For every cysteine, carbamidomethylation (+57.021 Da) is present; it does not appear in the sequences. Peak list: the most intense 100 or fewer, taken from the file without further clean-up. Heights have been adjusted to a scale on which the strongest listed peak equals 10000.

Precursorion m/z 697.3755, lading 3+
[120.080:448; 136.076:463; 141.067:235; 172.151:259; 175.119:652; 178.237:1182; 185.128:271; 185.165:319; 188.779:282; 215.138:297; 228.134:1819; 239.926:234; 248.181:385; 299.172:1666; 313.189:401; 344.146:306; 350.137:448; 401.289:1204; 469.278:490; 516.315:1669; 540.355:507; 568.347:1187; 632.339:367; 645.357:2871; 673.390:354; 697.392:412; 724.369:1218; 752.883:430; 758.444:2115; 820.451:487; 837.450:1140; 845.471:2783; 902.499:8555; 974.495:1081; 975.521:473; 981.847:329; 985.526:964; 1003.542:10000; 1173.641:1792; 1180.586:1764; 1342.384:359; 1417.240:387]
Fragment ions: y1 at 175.119, y3 at 401.289, y4 at 516.315, y5 at 645.357, y6 at 758.444, y7 at 845.471, y8 at 902.499, y9 at 1003.542, y11 at 1173.641, b2 at 228.134, b3 at 299.172, b5 at 469.278, b6 at 568.347, b10 at 974.495, y9-H2O at 985.526, y14-H2O(2+) at 752.883, int. AL at 185.128, int. LT at 215.138, int. QAL at 313.189, int. YGE at 350.137, immonium Y at 136.076
Putative IDs:
  VQALGVYGEGLTGSLEDLLR - 99%
Precursor mass error: -0.4 ppm
Share of listed intensity explained: 78%
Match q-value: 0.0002
Order not fixed by the main ion series: V1-Q2, L4-G5, Y7-E9

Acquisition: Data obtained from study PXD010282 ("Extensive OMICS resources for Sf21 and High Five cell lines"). The study covers Spodoptera frugiperda and Trichoplusia ni. The proteins were cleaved with trypsin. Fragments with a clear isotope pattern were recalculated as singly charged ions.